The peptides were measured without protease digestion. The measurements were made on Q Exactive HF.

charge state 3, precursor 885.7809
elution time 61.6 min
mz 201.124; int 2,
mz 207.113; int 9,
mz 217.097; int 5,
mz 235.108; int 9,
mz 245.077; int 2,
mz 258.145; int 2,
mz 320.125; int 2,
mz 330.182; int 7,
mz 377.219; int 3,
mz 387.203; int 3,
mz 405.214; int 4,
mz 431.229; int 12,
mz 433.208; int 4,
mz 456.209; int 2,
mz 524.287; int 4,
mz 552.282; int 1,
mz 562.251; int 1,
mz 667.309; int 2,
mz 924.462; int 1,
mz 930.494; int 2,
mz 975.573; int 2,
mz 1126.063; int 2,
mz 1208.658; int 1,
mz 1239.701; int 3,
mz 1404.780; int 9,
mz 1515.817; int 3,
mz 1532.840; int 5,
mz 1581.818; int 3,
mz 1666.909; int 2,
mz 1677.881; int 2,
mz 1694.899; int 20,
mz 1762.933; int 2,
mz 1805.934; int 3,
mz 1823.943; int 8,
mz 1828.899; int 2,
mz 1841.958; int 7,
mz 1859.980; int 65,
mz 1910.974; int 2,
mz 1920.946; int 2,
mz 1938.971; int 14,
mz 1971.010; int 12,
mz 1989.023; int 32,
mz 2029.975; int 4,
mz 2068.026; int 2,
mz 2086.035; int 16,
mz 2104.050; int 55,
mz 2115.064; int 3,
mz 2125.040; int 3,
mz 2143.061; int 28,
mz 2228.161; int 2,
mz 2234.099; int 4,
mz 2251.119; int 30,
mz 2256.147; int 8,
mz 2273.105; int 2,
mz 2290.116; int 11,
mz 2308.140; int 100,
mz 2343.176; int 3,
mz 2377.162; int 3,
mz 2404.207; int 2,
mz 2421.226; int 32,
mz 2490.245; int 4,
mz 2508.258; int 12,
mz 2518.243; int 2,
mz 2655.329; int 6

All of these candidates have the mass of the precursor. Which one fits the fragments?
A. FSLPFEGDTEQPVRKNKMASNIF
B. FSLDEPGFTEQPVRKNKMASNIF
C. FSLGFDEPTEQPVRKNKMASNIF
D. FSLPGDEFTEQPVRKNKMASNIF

FSLGFDEPTEQPVRKNKMASNIF (C).

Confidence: 99%
Matched peaks:
2308.140  y20
1859.980  y16
2104.050  y18
2421.226  y21
1989.023  y17
2251.119  y19
2086.035  y18-H2O
1971.010  y17-H2O
2508.258  y22
2290.116  y20-H2O
235.108  b2
207.113  a2
1404.780  y12
1841.958  y16-H2O
330.182  b3-H2O
2655.329  precursor
217.097  b2-H2O
1532.840  y13
405.214  b4
2234.099  y19-NH3
2490.245  b22
433.208  int(LGFD)
524.287  a5
387.203  b4-H2O
377.219  a4
1515.817  y13-NH3
2377.162  b21
930.494  y16^2
1762.933  y15
258.145  int(SLG)
2404.207  y21-NH3
201.124  int(SL)
320.125  int(GFD)
1828.899  b16-NH3
1126.063  y19^2
245.077  int(DE)
456.209  int(PTEQ)
667.309  b6
924.462  y8
1208.658  y10
552.282  b5